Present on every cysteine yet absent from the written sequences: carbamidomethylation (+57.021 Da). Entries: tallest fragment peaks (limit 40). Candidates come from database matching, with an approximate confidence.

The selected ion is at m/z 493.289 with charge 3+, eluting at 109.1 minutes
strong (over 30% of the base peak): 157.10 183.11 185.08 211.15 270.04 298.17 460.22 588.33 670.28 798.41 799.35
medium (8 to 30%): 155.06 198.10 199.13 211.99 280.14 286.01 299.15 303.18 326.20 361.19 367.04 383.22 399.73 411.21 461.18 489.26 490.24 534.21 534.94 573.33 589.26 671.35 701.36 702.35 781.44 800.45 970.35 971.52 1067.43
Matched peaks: 157.10 = a_2; 185.08 = b_2; 270.04 = a_3; 280.14 = b_3-H2O; 298.17 = b_3; 303.18 = y_2; 383.22 = a_4; 399.73 = y_6++; 411.21 = b_4; 489.26 = y_3; 534.21 = y_9++; 588.33 = y_4; 589.26 = y_4 M+1; 701.36 = y_5; 702.35 = y_5 M+1; 781.44 = y_6-NH3; 798.41 = y_6; 799.35 = y_6 M+1; 1067.43 = y_9
Best candidate: SPLIPGDPIVWRK [0.99]
Calculated monoisotopic mass: 1476.8453 Da
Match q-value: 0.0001
Neutral mass: 1476.845 Da
Residues whose order the peaks leave open: S1-P2, P5-D7, R12-K13

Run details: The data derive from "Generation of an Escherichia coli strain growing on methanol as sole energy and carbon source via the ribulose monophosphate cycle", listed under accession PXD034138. Source organism: Escherichia coli. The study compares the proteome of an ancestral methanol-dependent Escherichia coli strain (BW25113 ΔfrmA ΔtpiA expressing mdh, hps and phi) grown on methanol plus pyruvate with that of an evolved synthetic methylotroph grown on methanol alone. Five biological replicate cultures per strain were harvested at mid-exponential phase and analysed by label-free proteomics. Sample conditions: material: cells. Protease for the digest: trypsin. Source instrument: Orbitrap Fusion Lumos. The fragment scans are low resolution (about ±0.5 m/z).